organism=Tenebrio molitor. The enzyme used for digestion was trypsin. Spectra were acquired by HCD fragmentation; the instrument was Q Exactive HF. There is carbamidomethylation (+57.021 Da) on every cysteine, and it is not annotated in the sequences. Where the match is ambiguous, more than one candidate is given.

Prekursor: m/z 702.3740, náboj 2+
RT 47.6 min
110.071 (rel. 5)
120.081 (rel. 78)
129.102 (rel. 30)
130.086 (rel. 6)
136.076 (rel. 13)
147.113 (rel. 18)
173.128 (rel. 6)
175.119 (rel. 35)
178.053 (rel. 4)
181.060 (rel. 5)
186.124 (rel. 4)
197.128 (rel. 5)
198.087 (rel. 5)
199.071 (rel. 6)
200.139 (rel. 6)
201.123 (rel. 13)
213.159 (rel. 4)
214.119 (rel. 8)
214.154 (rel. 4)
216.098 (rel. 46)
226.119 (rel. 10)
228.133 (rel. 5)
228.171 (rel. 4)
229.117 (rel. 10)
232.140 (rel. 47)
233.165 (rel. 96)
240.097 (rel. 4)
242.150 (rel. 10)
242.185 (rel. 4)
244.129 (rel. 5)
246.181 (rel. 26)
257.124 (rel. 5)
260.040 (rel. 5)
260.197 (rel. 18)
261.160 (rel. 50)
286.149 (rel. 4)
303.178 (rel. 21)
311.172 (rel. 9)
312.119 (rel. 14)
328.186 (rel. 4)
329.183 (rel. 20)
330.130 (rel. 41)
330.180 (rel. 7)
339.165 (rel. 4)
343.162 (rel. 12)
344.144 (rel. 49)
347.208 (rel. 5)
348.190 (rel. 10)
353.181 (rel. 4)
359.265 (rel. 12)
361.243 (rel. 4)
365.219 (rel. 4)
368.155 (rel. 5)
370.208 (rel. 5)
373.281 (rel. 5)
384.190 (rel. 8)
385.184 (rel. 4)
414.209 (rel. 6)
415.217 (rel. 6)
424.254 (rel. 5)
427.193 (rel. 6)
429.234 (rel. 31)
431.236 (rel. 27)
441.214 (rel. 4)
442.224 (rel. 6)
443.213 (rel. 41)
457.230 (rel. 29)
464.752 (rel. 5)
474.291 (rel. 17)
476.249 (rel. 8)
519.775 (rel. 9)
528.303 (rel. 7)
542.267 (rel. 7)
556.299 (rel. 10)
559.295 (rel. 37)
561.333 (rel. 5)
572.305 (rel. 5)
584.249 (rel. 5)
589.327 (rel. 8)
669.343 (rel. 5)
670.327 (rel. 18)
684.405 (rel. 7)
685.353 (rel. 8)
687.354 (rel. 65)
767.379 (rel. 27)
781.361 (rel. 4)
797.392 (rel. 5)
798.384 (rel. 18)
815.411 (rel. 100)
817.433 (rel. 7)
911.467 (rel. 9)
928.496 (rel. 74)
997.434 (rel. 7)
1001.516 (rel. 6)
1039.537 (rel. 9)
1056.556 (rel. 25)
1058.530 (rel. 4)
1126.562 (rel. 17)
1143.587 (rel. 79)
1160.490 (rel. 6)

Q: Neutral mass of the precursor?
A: 1402.733 Da, i.e. (m/z − 1.00728) × 2.

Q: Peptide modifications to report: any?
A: No, none to report.

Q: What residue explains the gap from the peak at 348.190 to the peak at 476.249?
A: Gap: 128.059 | Match: glutamine (Q) | Residue mass: 128.059

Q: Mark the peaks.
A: y6 (815.411) | a2 (233.165) | y9 (1143.587) | imm(F) (120.081) | y7 (928.496) | y5 (687.354) | b2 (261.160) | int(SQ) (216.098) | y4 (559.295) | y1 (175.119) | y3 (431.236) | y8 (1056.556) | y2 (303.178) | int(LSQ) (329.183) | y5-NH3 (670.327) | y6-NH3 (798.384) | y9-NH3 (1126.562) | int(LS) (201.123) | int(QL) (242.150) | b3 (348.190) | int(LSQ-H2O) (311.172) | y8-NH3 (1039.537) | y7-NH3 (911.467) | b4 (476.249) | y4-NH3 (542.267) | b3-H2O (330.180) | int(LS-CO) (173.128) | y3-NH3 (414.209) | int(QQ) (257.124) | int(QLQ) (370.208) | y7²⁺ (464.752) | int(SQ-H2O) (198.087) | y2-NH3 (286.149) | int(QQQ) (385.184) | int(QL-CO) (214.154)

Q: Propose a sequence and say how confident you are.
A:
1) FLSQLQQQQQR - 99%

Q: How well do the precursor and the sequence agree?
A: Calc. m/z 702.3731, error +1.2 ppm.

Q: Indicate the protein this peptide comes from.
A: GDP-Man:Man(3)GlcNAc(2)-PP-Dol alpha-1,2-mannosyltransferase (GEV33_013548, A0A8J6L7W3), residues 2038 to 2048.

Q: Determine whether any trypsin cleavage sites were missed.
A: No.

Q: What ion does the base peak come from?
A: The ion at m/z 815.411 is y6, corresponding to the last 6 residues (QQQQQR), charge 1+.